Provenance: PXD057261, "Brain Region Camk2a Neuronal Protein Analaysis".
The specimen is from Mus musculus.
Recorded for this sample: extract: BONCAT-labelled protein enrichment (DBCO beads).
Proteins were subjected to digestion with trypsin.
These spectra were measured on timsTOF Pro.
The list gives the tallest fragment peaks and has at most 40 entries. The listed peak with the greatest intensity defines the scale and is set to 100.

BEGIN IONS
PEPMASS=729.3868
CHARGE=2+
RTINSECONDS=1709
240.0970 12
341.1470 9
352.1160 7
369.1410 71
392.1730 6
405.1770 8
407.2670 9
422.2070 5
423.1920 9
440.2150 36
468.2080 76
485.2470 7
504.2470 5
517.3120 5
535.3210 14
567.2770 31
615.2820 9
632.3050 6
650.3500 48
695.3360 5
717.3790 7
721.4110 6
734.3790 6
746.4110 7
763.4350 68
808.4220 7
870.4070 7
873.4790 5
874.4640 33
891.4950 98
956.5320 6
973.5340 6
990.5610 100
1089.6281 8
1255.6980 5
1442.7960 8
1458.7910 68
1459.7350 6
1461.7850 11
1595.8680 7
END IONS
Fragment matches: y3+ 407.27 | y4+ 535.32 | y5+ 650.35 | y6+ 763.44 | y7+ 891.50 | y8+ 990.56 | y9+ 1089.63 | b2+ 240.10 | b3+ 369.14 | b4+ 468.21 | b5+ 567.28 | b6+ 695.34 | b7+ 808.42 | y4-H2O+ 517.31 | y6-NH3+ 746.41 | y7-H2O+ 873.48 | y7-NH3+ 874.46 | y8-NH3+ 973.53 | b3-NH3+ 352.12 | a3+ 341.15 | a4+ 440.22 | int(IDQF) 504.25
Top candidate: (-17.03)-QQEVVQIDQFLK (very strong)
Precursor error: +2.0 ppm | Backbone bonds with an ion: 8 of 11 | From protein: F-box only protein 41 (Fbxo41, Q6NS60) | Taxon: Mus musculus